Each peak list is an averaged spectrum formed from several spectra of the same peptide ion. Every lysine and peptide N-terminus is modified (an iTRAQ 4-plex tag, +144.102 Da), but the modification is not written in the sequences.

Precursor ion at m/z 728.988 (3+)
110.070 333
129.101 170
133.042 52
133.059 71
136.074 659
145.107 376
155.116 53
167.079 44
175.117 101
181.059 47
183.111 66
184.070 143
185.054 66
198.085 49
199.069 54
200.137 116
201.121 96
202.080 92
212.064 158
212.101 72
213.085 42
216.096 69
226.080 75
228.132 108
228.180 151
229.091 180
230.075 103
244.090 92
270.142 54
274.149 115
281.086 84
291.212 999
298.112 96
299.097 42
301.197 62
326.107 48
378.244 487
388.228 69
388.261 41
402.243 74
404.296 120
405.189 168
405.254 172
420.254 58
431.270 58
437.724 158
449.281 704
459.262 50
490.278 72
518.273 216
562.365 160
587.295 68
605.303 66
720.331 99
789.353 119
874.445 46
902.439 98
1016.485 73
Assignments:
- 291.212: y(1) +K
- 378.244: y(2) +S
- 449.281: y(3) +A
- 562.365: y(4) +I
- 274.149: b(1) +E
- 405.189: b(2) +M
- 518.273: b(3) +L
- 605.303: b(4) +S
- 720.331: b(5) +D
- 431.270: y(3)-H2O
- 587.295: b(4)-H2O
- 789.353: b(6)-H3PO4
- 902.439: b(7)-H3PO4
- 1016.485: b(8)-H3PO4
- 490.278: a(3)
- 183.111: internal-LS-H2O
- 200.137: internal-LN-CO
- 201.121: internal-LS
- 228.132: internal-LN
- 229.091: internal-NN
- 281.086: internal-S(ph)L
- 145.107: tag ion
Putative peptide: EMLSDS(ph)LNNS(ph)NNIASK
Confidence: 0.98
Formula: C77[13C]6H143N23[15N]2O37P2S
Order not fixed by the main ion series: S6-N12

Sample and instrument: Source species: Plasmodium falciparum. Peptide fragmentation: HCD.